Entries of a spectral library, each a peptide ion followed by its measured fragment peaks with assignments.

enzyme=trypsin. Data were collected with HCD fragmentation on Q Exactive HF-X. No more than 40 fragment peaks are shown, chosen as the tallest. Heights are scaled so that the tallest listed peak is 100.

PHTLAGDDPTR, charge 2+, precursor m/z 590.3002
101.073 / 7%
110.073 / 15% "immonium H"
129.104 / 17%
136.077 / 4%
147.115 / 4%
166.064 / 20%
175.121 / 9% "y1+"
185.168 / 6%
207.127 / 10% "a2+"
235.122 / 100% "b2+"
239.117 / 6% "int. HT"
248.164 / 5%
258.148 / 4%
311.139 / 7%
329.150 / 4%
336.171 / 8% "b3+"
373.224 / 64% "y3+"
385.093 / 11%
423.198 / 5%
488.253 / 12% "y4+"
532.767 / 18% "y10-H2O++"
541.772 / 15% "y10++"
546.766 / 7%
581.294 / 19% "p-H2O++"
660.303 / 10% "y6+"
664.341 / 5%
665.342 / 5%
692.337 / 6%
731.339 / 17% "y7+"
735.378 / 7%
736.378 / 10%
789.365 / 5% "b8-H2O+"
807.372 / 5% "b8+"
844.424 / 21% "y8+"
845.409 / 11%
850.467 / 4%
927.464 / 14% "y9-H2O+"
937.515 / 6%
945.476 / 47% "y9+"
966.488 / 8%
Confidence: very strong